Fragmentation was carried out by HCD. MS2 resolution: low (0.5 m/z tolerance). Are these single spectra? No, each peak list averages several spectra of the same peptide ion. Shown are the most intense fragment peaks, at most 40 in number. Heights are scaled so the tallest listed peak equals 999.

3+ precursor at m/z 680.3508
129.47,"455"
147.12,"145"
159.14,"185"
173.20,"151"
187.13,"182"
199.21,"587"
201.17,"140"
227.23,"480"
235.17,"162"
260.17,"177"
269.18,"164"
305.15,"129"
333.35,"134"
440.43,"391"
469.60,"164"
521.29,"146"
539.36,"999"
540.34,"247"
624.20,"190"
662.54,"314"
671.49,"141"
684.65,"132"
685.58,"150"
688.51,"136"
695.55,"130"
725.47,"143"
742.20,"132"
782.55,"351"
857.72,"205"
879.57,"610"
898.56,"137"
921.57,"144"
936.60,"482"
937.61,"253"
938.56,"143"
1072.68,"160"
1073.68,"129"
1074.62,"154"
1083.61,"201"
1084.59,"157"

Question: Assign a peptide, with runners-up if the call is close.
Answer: ILVC[Carbamidomethyl]AGGPSTFGPGSVPHSAK
Probability: 0.99

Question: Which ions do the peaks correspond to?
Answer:
147.12	y1
199.21	a2
201.17	y2-NH3
227.23	b2
305.15	y3
440.43	y9(2+)
521.29	y5-H2O
539.36	y5
540.34	y5+i
671.49	b7
725.47	y7
742.20	y16(2+) or b16-H2O(2+)
782.55	y8
857.72	y18(2+)
879.57	y9
936.60	y10
937.61	y10+i
1083.61	y11
1084.59	y11+i

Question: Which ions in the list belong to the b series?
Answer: b2 and b7.

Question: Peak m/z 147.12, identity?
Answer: It is y1 at m/z 147.12: the last residue (K), charge 1+.

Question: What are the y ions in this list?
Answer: y1, y3, y5, y7, y8, y9, y10, y11 and y18.